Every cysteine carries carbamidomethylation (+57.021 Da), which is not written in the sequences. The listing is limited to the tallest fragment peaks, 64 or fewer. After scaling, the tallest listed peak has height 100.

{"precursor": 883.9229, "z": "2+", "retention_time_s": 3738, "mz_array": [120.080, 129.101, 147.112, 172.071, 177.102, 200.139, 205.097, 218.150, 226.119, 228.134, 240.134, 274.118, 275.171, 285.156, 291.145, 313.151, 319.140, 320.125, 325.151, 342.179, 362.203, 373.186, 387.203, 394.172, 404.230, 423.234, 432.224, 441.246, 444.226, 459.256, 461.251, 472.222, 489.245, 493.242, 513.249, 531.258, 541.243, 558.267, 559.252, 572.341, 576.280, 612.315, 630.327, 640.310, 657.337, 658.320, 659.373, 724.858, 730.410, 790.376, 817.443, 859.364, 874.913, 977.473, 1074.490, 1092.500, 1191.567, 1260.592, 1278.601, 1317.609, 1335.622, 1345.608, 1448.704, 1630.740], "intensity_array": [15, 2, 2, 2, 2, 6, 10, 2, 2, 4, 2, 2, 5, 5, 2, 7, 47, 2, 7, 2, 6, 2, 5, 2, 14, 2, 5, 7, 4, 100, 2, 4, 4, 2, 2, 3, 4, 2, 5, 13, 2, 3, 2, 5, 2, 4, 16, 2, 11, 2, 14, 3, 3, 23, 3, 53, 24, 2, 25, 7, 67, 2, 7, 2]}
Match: FGNLGSVDCSASLPSGAK
How sure: 0.99
Also possible: none found
Molecular formula: C74H119N21O27S
Theoretical neutral mass: 1765.8305 Da
Precursor mass error: +0.4 ppm
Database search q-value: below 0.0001
Protein: Transmembrane protein (TGME49_226580, S8G616)
Location: 150-167
Precursor neutral mass: 1765.831 Da
Fragment annotation: y_1 147.11, y_2 218.15, y_3 275.17, y_4 362.20, y_5 459.26, y_6 572.34, y_7 659.37, y_8 730.41, y_9 817.44, y_10 977.47, y_11 1092.50, y_12 1191.57, y_13 1278.60, y_14 1335.62, y_15 1448.70, y_15^2 724.86, b_2 205.10, b_3 319.14, b_4 432.22, b_5 489.25, b_6 576.28, b_8 790.38, y_1-18 129.10, y_2-18 200.14, y_5-18 441.25, y_11-18 1074.49, y_13-18 1260.59, y_14-18 1317.61, b_5-17 472.22, b_6-18 558.27, b_6-17 559.25, b_7-18 657.34, b_7-17 658.32, a_2 177.10, a_3 291.15, a_4 404.23, a_5 461.25, precursor-18^2 874.91, internal-GN 172.07, internal-NL 228.13, internal-GNL 285.16, internal-PSGA 313.15, internal-GNLG 342.18, immonium F 120.08

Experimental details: Derived from Toxoplasma gondii ME49. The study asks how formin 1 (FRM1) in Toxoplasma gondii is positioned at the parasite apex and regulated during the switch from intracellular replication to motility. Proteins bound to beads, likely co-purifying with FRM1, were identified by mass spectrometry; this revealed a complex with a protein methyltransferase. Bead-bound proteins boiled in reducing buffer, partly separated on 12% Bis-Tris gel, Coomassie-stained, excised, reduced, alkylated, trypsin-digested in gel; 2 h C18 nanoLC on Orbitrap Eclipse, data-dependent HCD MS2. Sample details: strain: ME49; extract: in-gel tryptic digest. Protease used: trypsin. Run on Orbitrap Eclipse.